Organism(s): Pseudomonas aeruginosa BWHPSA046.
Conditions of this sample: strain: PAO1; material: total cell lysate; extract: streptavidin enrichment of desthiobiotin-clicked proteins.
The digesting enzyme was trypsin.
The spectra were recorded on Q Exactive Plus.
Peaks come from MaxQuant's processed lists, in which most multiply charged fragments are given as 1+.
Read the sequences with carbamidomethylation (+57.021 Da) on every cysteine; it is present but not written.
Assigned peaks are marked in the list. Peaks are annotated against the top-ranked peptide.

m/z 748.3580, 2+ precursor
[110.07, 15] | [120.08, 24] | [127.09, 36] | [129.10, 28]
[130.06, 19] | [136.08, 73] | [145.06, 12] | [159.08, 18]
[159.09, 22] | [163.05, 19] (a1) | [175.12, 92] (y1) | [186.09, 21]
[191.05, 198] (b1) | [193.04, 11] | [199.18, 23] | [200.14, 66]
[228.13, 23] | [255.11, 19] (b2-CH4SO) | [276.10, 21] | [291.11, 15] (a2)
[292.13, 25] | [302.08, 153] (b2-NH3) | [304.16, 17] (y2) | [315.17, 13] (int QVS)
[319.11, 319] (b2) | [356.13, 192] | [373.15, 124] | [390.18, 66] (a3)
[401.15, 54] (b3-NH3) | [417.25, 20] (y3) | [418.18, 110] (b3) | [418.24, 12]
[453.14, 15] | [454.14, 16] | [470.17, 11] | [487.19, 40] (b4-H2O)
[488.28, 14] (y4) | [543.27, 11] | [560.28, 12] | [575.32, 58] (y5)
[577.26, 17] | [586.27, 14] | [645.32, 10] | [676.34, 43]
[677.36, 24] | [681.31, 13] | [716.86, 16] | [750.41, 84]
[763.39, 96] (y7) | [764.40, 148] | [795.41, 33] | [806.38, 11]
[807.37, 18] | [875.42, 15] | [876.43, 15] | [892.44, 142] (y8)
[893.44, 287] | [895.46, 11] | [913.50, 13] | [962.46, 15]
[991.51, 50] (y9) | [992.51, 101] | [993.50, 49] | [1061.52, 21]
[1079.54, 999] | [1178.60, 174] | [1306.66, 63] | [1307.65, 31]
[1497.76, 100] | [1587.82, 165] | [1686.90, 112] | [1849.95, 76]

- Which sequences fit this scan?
  [+43.0058]-M[+15.9949]QVSVESTSALER - fairly high, 90%

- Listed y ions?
  y1, y2, y3, y4, y5, y7, y8 and y9.

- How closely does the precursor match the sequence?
  By calculation the m/z is 748.3565, which means an error of +2.0 ppm.

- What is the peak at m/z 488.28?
  That's y4 at m/z 488.28, in other words the last 4 residues (ALER), charge 1+.

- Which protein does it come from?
  Trigger factor (tig, Q9I2U2), residues 1 to 13.